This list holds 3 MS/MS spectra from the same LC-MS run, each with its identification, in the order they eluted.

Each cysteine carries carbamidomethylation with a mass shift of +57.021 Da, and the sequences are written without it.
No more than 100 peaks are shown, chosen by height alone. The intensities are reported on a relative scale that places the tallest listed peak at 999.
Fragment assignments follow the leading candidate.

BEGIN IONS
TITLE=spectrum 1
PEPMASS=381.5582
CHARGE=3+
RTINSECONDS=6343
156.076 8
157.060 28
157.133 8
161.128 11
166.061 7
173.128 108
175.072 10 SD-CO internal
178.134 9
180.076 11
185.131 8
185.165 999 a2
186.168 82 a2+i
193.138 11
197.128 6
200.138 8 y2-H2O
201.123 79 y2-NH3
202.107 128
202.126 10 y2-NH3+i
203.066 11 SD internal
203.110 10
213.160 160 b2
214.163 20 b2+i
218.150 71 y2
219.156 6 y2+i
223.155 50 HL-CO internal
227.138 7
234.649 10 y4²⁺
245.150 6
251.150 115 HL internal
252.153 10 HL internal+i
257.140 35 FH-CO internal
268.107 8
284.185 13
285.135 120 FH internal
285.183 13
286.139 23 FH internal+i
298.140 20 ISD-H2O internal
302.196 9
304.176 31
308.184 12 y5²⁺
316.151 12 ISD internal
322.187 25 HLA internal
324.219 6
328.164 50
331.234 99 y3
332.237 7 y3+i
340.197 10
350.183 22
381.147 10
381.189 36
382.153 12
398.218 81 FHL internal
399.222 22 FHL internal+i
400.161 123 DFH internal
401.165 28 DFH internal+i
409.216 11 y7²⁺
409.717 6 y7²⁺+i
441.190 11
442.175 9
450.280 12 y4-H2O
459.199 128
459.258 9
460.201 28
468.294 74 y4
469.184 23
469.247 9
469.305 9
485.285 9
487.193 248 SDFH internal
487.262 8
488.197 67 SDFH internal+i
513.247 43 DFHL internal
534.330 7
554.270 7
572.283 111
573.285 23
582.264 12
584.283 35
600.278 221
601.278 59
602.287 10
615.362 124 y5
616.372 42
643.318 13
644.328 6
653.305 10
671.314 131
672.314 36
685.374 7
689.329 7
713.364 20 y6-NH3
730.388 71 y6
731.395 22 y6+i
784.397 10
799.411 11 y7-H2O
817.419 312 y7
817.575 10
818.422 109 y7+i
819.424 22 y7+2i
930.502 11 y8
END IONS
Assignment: IVISDFHLAK (very high)
Formula: C54H87N13O14 | Observed mass: 1141.653 Da | Order taken from the database: I1-V2, A9-K10

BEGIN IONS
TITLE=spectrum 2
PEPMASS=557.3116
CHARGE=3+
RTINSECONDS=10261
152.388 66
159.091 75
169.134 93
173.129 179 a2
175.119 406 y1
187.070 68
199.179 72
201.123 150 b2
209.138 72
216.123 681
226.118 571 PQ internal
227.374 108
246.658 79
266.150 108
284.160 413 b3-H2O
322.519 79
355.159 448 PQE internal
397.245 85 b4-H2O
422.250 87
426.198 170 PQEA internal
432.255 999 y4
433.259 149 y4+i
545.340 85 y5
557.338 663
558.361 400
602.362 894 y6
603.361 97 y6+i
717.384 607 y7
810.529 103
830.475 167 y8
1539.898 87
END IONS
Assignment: LSTLPQEALDGLGSLR (high)
Formula: C72H124N20O25 | Observed mass: 1668.913 Da | Order taken from the database: L1-S2, T3-A8, G13-L15

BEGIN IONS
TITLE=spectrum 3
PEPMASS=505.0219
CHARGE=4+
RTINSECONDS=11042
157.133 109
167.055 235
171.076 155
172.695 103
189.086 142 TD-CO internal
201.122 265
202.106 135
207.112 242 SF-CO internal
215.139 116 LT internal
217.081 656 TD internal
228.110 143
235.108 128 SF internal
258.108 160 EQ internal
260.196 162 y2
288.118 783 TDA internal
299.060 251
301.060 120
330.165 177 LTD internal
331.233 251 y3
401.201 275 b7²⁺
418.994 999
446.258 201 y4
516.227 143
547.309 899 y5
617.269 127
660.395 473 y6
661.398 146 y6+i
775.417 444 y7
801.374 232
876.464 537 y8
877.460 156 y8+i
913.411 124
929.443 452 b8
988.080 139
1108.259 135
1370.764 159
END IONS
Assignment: KTAHSFEQVLTDITDAIK (very high)
Formula: C89H145N23O30 | Observed mass: 2016.058 Da | Order taken from the database: K1-E7, V9-L10, I17-K18

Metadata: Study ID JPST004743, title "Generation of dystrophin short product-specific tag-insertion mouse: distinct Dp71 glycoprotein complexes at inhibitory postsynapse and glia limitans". Sample source (organism): Mus musculus. Enzyme used for proteolysis: trypsin. Data were collected with HCD fragmentation on Q Exactive.